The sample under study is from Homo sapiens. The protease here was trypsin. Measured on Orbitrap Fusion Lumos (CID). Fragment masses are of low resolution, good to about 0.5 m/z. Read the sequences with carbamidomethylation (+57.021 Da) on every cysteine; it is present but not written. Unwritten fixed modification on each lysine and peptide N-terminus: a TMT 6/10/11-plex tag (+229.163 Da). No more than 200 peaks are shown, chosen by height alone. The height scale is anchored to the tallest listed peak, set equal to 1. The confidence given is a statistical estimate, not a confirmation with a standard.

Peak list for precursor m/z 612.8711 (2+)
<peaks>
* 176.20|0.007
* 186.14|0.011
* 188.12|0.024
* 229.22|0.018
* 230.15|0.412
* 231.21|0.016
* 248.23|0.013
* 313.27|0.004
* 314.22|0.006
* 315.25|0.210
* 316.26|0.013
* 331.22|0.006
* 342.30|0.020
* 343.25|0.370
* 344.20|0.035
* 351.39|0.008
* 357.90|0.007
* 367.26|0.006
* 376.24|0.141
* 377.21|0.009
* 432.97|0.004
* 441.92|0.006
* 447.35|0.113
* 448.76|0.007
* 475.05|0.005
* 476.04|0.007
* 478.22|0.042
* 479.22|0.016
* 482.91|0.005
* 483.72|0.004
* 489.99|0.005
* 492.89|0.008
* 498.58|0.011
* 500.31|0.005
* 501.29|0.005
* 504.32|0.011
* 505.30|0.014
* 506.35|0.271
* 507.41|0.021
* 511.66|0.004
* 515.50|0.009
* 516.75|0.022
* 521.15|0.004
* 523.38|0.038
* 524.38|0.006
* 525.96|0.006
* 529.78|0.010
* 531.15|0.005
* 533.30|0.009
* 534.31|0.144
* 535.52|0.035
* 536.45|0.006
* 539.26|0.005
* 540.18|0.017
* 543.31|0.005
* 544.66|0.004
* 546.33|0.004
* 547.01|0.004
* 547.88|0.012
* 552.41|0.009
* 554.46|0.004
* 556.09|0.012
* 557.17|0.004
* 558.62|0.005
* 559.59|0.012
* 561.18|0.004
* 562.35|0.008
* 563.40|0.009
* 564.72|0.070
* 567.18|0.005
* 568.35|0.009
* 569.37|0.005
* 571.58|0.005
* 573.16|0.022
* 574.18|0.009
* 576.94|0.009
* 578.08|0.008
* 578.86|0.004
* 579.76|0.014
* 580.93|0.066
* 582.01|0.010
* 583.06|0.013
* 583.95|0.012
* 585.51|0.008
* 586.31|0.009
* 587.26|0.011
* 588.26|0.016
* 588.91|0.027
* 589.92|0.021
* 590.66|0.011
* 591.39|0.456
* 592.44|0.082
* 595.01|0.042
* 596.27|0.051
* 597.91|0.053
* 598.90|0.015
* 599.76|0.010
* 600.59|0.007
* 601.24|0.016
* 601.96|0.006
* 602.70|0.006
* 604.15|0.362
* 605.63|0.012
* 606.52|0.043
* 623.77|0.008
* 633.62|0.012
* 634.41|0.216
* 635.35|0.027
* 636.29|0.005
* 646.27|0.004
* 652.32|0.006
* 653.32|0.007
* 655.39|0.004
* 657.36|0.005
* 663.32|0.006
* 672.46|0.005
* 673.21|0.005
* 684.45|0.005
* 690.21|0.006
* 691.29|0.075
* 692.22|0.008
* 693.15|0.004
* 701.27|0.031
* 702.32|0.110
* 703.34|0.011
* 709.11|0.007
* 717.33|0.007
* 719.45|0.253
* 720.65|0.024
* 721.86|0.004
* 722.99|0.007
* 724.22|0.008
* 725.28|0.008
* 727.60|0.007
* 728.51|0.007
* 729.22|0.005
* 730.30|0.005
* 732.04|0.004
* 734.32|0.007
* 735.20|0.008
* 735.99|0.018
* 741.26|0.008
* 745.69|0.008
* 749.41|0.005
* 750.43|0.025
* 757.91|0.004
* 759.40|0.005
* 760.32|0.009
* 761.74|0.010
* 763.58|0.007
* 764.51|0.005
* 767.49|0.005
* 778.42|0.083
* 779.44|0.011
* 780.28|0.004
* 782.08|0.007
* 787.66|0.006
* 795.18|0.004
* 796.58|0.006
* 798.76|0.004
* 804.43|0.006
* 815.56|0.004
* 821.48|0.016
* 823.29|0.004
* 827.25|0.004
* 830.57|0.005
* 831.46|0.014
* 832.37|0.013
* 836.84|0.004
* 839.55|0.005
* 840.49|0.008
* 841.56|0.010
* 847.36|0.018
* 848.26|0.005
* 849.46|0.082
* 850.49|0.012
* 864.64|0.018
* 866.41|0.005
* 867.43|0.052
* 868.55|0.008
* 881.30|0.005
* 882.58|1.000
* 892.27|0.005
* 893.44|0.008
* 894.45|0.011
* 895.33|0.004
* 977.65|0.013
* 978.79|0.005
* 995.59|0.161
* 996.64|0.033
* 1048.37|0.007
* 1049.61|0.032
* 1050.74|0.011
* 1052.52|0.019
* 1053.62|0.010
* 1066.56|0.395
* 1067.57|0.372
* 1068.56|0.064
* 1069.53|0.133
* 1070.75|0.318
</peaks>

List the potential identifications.
IYQGSAK 0.99

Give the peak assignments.
a1 (315.25), b1 (343.25), y1 (376.24), y1 iso1 (377.21), y2 (447.35), a2 (478.22), b2 (506.35), b2 iso1 (507.41), y3 (534.31), y4 (591.39), y4 iso1 (592.44), parent-H2O(2+) (604.15), a3 (606.52), b3 (634.41), b3 iso1 (635.35), b4 (691.29), b4 iso1 (692.22), y5-NH3 (702.32), y5-NH3 iso1 (703.34), y5 (719.45), y5 iso1 (720.65), a5 (750.43), b5 (778.42), b5 iso1 (779.44), b6 (849.46), b6 iso1 (850.49), y6 (882.58)